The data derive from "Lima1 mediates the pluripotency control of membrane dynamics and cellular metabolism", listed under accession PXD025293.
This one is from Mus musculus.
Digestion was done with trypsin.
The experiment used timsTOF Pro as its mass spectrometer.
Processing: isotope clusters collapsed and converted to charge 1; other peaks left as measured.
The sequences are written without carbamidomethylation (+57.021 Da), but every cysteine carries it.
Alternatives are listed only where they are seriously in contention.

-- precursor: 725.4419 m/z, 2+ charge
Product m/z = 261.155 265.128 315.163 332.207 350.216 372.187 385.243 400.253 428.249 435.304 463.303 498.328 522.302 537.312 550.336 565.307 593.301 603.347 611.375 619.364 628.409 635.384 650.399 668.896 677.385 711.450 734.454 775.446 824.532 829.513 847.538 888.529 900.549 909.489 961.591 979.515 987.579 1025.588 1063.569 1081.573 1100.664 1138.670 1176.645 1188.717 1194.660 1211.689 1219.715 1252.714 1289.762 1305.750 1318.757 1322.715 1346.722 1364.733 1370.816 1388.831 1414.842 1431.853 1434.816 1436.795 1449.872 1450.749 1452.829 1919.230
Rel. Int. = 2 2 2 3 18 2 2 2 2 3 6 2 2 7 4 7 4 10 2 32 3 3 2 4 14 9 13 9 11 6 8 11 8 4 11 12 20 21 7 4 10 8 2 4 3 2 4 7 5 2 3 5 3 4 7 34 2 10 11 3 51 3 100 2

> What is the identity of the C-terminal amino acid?
Lysine [K].

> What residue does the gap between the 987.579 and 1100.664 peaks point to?
Peak-to-peak difference 113.085; matches leucine or isoleucine (L/I), residue mass 113.084.

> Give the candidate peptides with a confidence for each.
#1 LVHLSALIITQNK (confidence 99%)

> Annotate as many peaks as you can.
[(261.155, "y2"), (603.347, "y5"), (829.513, "y7"), (900.549, "y8"), (987.579, "y9"), (1100.664, "y10"), (619.364, "y11++"), (668.896, "y12++"), (350.216, "b3"), (463.303, "b4"), (550.336, "b5"), (734.454, "b7"), (847.538, "b8"), (372.187, "y3-NH3"), (1219.715, "y11-H2O"), (332.207, "b3-H2O"), (435.304, "a4"), (1449.872, "parent"), (385.243, "int(LSAL)")]